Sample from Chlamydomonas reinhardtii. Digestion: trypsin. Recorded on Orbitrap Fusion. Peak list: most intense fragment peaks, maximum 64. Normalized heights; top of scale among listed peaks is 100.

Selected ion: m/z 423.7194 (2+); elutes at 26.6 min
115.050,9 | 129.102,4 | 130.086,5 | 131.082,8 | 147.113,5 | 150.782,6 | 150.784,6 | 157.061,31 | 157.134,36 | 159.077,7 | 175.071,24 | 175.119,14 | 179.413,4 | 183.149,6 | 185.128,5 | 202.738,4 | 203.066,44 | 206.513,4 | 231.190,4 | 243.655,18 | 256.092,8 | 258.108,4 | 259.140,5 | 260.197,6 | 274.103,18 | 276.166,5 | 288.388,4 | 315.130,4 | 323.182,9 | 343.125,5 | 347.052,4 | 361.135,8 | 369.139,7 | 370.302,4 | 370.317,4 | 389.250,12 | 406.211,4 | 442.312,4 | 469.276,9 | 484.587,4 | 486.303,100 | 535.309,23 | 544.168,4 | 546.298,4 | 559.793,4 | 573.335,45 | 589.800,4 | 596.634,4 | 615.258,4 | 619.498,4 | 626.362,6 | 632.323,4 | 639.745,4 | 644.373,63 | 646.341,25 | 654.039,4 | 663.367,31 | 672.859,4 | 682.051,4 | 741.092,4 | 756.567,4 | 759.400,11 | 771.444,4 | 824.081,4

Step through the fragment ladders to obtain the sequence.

Since the precursor at m/z 423.7194 has charge 2+, its neutral mass is 845.424 Da.

y series, C-terminal residue first, counted from water plus a proton (19.018):
y1 175.119: +156.101 = R
y2 276.166: +101.047 = T
y3 389.250: +113.084 = L/I
y4 486.303: +97.053 = P
y5 573.335: +87.032 = S
y6 644.373: +71.038 = A
y7 759.400: +115.027 = D
Subtracting the last y ion from MH+: 87.03 = S

b series, read from the N-terminus, starting from a proton (1.007):
b2 203.066: +202.059 = a gap that may be A + M, or C + V, or D + S (this step gives no order)
b3 274.103: +71.037 = A
b4 361.135: +87.032 = S

The spectrum matches SDASPLTR, whose calculated mass is 845.424 Da. Caveat: nothing in these steps tells L from I.

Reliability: very strong, 99%
Interpreted peaks: {"131.082": "AS-CO internal", "159.077": "AS internal", "175.071": "a2+", "175.119": "y1+", "203.066": "b2+", "243.655": "y4++", "256.092": "b3-H2O+", "259.140": "y2-NH3+", "274.103": "b3+", "276.166": "y2+", "343.125": "b4-H2O+", "361.135": "b4+", "389.250": "y3+", "469.276": "y4-NH3+", "486.303": "y4+", "573.335": "y5+", "626.362": "y6-H2O+", "644.373": "y6+", "759.400": "y7+"}